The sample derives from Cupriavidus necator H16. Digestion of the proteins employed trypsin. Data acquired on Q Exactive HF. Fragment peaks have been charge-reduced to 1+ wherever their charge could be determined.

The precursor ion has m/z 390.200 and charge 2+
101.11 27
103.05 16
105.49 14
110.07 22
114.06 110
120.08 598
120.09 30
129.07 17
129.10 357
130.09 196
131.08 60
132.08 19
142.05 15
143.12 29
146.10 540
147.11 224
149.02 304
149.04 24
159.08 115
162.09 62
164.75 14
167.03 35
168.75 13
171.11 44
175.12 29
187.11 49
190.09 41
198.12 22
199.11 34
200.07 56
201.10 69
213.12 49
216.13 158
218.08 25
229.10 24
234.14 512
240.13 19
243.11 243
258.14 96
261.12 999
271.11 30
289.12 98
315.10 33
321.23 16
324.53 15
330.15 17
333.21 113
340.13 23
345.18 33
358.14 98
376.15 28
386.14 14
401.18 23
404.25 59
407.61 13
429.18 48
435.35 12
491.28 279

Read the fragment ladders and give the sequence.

Precursor neutral mass is 778.385 Da (m/z 390.200, charge state 2+).

From a start of water plus a proton (19.018), the y ions read from the C-terminal end:
y1 147.11: +128.09 = K
y2 234.14: +87.03 = S
y3 333.21: +99.07 = V
y4 404.25: +71.04 = A
y5 491.28: +87.03 = S
Last y ion to whole peptide (MH+): 288.11 = possibly C(+57.02) + K (order not shown)

The b series is read from the N-terminus and starts from a proton (1.007):
b1 142.05: +141.04 = D with the terminal +26.02
b2 289.12: +147.07 = F
b3 376.15: +87.03 = S

It matches (+26.02)-DFSAVSK, which is 778.386 Da by calculation.

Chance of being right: 0.90
Peaks accounted for:
| m/z | ion |
|---|---|
| 101.11 | immonium K |
| 114.06 | a1 |
| 120.08 | immonium F |
| 129.10 | y1-18 |
| 130.09 | y1-17 |
| 131.08 | internal SA-28 |
| 142.05 | b1 |
| 143.12 | internal AV-28 |
| 147.11 | y1 |
| 159.08 | internal SA |
| 171.11 | internal AV |
| 187.11 | internal VS |
| 216.13 | y2-18 |
| 234.14 | y2 |
| 240.13 | internal SAV-18 |
| 258.14 | internal SAV |
| 261.12 | a2 |
| 271.11 | b2-18 |
| 289.12 | b2 |
| 333.21 | y3 |
| 345.18 | internal SAVS |
| 358.14 | b3-18 |
| 376.15 | b3 |
| 404.25 | y4 |
| 429.18 | b4-18 |
| 491.28 | y5 |